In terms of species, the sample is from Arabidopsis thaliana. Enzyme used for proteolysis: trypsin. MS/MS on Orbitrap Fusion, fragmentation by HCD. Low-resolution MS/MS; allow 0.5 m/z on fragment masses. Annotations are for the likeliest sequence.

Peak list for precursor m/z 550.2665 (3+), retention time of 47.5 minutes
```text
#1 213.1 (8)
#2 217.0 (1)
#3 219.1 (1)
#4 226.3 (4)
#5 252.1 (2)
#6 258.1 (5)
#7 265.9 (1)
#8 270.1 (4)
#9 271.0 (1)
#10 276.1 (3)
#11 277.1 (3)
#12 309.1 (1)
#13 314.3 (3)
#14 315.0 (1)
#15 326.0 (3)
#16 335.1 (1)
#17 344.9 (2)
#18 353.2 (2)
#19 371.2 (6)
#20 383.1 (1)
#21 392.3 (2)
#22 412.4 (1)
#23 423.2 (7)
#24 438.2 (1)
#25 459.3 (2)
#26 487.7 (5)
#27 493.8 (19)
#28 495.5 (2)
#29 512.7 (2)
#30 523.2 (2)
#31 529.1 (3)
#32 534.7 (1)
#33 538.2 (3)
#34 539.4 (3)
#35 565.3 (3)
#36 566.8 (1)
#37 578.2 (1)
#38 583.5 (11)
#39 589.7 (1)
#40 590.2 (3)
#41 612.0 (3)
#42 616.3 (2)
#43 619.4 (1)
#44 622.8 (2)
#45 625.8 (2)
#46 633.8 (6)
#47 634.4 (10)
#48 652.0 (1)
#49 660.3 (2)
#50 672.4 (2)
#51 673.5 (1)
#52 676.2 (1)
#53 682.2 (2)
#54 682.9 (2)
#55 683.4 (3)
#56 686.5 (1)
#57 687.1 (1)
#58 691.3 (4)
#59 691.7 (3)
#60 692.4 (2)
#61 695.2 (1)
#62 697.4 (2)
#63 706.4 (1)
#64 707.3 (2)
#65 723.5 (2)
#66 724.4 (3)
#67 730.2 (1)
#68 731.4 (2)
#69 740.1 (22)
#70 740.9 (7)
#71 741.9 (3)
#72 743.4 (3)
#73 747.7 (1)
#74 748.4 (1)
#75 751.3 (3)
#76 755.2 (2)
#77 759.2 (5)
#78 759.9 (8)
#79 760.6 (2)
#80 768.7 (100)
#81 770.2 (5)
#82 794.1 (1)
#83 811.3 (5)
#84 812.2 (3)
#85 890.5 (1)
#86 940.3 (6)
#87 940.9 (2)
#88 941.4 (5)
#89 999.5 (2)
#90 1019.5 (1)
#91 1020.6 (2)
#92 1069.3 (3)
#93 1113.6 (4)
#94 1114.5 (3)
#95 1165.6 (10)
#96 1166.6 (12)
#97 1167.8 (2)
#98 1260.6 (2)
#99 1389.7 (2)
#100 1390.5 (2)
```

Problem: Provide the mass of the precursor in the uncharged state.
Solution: (m/z − 1.00728) × 3 = 1647.778 Da.

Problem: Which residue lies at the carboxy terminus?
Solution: K = lysine.

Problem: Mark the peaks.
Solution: 768.7 (y13++); 740.1 (y12++); 493.8 (y12+++); 583.5 (y9++); 1165.6 (y9+); 423.2 (y3+); 940.3 (y7+); 633.8 (y10++); 811.3 (y6+); 258.1 (y2-H2O+); 276.1 (y2+); 724.4 (y5+); 812.2 (y6+ isotope); 538.2 (y4+)

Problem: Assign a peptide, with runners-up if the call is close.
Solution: IGPDTPKESWDFEK, confident

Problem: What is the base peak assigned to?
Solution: m/z 768.7 is due to y13++, that is, the last 13 residues (GPDTPKESWDFEK), charge 2+.

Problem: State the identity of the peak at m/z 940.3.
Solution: It is y7+ at m/z 940.3: the last 7 residues (ESWDFEK), charge 1+.

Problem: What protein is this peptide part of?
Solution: Protein translocase subunit SECA1, chloroplastic (SECA1, Q9SYI0), residues 838 to 851; the same sequence is also encoded elsewhere (other genes: 5).

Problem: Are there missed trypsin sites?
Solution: 1 missed, following K7.